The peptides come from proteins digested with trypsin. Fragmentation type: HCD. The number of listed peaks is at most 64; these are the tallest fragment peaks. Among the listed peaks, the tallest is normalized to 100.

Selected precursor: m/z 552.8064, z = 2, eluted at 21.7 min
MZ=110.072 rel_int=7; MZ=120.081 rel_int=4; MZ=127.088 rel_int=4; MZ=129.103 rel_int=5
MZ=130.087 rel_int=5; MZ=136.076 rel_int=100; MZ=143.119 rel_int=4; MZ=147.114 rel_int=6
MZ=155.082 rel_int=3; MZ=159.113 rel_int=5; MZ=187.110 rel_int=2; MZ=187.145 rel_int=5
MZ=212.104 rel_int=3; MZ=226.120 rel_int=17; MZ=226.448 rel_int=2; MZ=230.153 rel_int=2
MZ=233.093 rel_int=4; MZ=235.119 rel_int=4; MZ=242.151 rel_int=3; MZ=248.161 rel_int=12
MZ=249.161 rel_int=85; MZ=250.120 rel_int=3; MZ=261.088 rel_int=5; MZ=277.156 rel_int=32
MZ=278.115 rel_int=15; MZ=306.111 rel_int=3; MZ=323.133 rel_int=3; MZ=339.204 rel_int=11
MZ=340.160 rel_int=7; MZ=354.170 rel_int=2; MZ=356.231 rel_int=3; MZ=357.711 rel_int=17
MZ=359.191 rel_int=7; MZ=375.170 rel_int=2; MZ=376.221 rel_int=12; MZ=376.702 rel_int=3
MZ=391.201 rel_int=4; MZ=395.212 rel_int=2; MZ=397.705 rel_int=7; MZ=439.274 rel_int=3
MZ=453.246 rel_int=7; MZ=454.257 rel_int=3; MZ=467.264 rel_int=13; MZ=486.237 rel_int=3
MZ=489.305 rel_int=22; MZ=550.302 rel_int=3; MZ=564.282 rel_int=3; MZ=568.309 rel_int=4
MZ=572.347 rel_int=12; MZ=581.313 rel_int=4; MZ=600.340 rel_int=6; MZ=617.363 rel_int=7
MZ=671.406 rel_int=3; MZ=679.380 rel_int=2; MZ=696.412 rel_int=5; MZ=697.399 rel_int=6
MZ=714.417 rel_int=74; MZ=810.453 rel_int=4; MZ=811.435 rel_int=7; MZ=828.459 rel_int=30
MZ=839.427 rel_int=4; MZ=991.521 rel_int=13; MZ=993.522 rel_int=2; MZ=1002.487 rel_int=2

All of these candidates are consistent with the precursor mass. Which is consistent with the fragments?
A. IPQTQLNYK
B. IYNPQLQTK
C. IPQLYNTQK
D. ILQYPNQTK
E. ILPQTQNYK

B
Matched b and y ions stand at 4 for A, 11 for B, 4 for C, 4 for D and 3 for E.

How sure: 99%
Fragment ions: 147.114: y1 +K | 248.161: y2 +T | 376.221: y3 +Q | 489.305: y4 +L | 617.363: y5 +Q | 714.417: y6 +P | 357.711: y6++ | 828.459: y7 +N | 991.521: y8 +Y | 277.156: b2 +IY | 391.201: b3 +N | 129.103: y1-H2O | 130.087: y1-NH3 | 230.153: y2-H2O | 359.191: y3-NH3 | 600.340: y5-NH3 | 696.412: y6-H2O | 810.453: y7-H2O | 811.435: y7-NH3 | 249.161: a2 | 212.104: int. NP | 226.120: int. PQ | 242.151: int. QL | 250.120: int. YN-CO | 278.115: int. YN | 339.204: int. PQL | 340.160: int. NPQ | 375.170: int. YNP | 453.246: int. NPQL | 467.264: int. PQLQ | 568.309: int. PQLQT | 136.076: immonium Y